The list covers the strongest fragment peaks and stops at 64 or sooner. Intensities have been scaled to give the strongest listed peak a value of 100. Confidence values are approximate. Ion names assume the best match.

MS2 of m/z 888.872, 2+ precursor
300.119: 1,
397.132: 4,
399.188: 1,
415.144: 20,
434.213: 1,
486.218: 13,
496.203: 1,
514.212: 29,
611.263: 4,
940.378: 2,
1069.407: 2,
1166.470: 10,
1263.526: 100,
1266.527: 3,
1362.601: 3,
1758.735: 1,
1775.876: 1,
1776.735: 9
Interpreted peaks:
b3: 300.12
b4-H2O: 397.13
int PSDV: 399.19
b4: 415.14
y3: 434.21
a5: 486.22
b5-H2O: 496.20
b5: 514.21
b6: 611.26
y7: 940.38
y8: 1069.41
y9: 1166.47
y10: 1263.53
y11: 1362.60
parent: 1776.74
Proposed sequence: DPSDVPPEDEDFMQR
Assignment confidence: secure
Also possible: none close
Modified residues: none | Cleavages seen: 7 of 14 | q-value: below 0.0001

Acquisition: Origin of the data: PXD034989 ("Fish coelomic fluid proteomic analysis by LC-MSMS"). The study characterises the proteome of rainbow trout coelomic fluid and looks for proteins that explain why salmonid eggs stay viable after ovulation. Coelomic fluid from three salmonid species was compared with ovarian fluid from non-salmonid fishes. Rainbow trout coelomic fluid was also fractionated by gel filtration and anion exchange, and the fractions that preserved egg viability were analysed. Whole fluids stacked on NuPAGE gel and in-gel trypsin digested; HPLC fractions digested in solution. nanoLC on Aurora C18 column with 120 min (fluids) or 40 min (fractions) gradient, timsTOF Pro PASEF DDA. Peptides were produced with trypsin as the protease. Which instrument? timsTOF Pro.